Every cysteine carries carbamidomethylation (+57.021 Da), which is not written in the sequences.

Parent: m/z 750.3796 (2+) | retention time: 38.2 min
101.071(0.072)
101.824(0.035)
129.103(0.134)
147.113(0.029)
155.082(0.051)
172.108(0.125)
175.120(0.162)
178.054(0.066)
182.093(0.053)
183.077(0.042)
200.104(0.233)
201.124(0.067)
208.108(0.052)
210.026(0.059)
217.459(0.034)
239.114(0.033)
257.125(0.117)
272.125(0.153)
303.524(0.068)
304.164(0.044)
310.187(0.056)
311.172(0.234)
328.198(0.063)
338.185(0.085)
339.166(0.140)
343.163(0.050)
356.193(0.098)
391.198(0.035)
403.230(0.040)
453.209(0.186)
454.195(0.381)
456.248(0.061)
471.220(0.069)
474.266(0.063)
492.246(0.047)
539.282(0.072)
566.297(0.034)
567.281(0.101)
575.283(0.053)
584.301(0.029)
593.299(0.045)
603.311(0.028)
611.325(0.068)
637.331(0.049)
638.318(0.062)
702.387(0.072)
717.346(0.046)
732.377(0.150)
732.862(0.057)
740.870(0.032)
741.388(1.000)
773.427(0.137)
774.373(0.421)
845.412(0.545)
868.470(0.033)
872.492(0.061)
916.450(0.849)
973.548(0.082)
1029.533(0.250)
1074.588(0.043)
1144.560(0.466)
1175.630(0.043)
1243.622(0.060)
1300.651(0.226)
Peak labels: a1 (101.071), a2 (172.108), y1 (175.120), b2-H2O (182.093), b2-NH3 (183.077), b2 (200.104), b3-H2O (239.114), b3 (257.125), GVD internal (272.125), y2 (304.164), a4 (328.198), b4-H2O (338.185), b4-NH3 (339.166), AGVD internal (343.163), b4 (356.193), y3 (403.230), b5-H2O (453.209), b5-NH3 (454.195), b5 (471.220), y4 (474.266), b6-H2O (566.297), b6-NH3 (567.281), b6 (584.301), y5 (603.311), b7-H2O (637.331), b7-NH3 (638.318), y6 (717.346), y7 (774.373), y8 (845.412), y9 (916.450), y10 (1029.533), y11 (1144.560), y12 (1243.622), y13 (1300.651)
First choice: QAGVDIAAGNEAVER
Match probability: 99%
Other possibilities: none found
Elemental formula: C61H102N20O24 | Bonds covered: 13 of 14 | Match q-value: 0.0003 | Residues whose order the peaks leave open: Q1-A2

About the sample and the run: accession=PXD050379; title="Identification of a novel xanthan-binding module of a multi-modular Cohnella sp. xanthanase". The biological material was derived from Cohnella sp. Proteins were digested with trypsin. The spectra come from Q Exactive HF, and fragmentation was by HCD.